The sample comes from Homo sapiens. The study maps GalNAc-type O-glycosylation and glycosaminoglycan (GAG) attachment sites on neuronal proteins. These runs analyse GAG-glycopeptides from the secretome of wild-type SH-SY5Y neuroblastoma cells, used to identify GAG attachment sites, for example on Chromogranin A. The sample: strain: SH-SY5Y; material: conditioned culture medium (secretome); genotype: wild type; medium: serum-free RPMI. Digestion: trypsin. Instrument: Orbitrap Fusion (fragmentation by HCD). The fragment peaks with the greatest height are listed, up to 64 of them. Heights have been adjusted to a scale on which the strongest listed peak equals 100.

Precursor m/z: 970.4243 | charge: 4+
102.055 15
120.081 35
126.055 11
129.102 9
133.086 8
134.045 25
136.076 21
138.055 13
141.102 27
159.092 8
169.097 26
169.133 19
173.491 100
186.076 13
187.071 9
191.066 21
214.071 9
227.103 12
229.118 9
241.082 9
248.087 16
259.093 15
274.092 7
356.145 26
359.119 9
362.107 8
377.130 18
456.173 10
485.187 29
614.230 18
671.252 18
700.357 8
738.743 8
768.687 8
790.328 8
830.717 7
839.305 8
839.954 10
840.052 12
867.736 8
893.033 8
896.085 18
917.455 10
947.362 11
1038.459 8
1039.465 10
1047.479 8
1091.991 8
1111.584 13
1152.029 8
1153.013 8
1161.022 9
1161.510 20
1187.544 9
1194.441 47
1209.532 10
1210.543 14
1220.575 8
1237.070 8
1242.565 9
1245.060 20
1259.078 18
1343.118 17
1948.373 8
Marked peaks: 1194.441 = y11; 120.081 = immonium F; 485.187 = int PEEE; 141.102 = a2; 356.145 = int PEE; 169.097 = b2; 134.045 = y1; 136.076 = immonium Y; 191.066 = y2; 1245.060 = b21²⁺; 614.230 = int PEEEE; 377.130 = y4; 671.252 = int PEEEEG; 1343.118 = b23²⁺; 248.087 = y3; 102.055 = immonium E; 1111.584 = b10; 359.119 = y4-H2O; 1187.544 = b20²⁺; 1152.029 = b19²⁺; 839.305 = y8; 159.092 = immonium W
Candidates, best first: {"APPPVFYNKPPEIDITC[+119.0041]WDADPVPEEEEGFEGGD": "35%", "something else": "65%"}